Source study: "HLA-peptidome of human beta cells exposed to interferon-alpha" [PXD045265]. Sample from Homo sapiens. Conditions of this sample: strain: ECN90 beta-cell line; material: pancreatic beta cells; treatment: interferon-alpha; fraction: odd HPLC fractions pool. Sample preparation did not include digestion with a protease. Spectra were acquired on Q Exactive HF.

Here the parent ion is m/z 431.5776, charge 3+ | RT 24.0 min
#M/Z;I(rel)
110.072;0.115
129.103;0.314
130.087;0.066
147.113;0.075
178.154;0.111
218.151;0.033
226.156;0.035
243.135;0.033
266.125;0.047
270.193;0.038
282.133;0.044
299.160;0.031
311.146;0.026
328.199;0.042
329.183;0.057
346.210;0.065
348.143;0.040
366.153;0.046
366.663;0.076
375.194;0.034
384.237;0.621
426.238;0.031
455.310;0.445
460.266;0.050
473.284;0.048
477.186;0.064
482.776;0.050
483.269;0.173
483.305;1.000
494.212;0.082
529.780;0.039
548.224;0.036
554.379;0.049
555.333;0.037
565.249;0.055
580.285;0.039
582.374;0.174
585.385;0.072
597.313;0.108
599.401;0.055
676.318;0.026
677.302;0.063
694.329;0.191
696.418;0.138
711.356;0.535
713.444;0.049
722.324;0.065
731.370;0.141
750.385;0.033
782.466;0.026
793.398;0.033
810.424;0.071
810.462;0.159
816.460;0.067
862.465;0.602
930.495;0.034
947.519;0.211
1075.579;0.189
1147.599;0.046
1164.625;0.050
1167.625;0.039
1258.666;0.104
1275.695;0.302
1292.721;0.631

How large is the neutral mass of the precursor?
The calculation (m/z − 1.00728) × 3 returns 1291.711 Da.

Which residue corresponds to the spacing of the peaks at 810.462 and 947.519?
The observed gap, 137.057, agrees with the residue mass of histidine (H), 137.059.

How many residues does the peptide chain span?
11 residues.

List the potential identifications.
RINVVNNHQAK
Probability: 99%

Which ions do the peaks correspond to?
y1+ (147.113) | y2+ (218.151) | y3+ (346.210) | y4+ (483.269) | y5+ (597.313) | y5++ (299.160) | y6+ (711.356) | y7+ (810.424) | b2+ (270.193) | b3+ (384.237) | b4+ (483.305) | b5+ (582.374) | b6+ (696.418) | b7+ (810.462) | b8+ (947.519) | b9+ (1075.579) | y1-H2O+ (129.103) | y1-NH3+ (130.087) | y3-H2O+ (328.199) | y3-NH3+ (329.183) | y5-NH3+ (580.285) | y6-NH3+ (694.329) | y7-NH3+ (793.398) | b8-NH3+ (930.495) | b9-NH3++ (529.780) | a4+ (455.310) | a5+ (554.379) | a7+ (782.466) | precursor+ (1292.721) | HQ internal (266.125) | NNH internal (366.153) | NNHQ internal (494.212) | H immonium (110.072)

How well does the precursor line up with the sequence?
Theory gives m/z 431.5776; the error is then 0.0 ppm.

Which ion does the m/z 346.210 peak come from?
Assignment for m/z 346.210: y3+, i.e. the last 3 residues (QAK), charge 1+.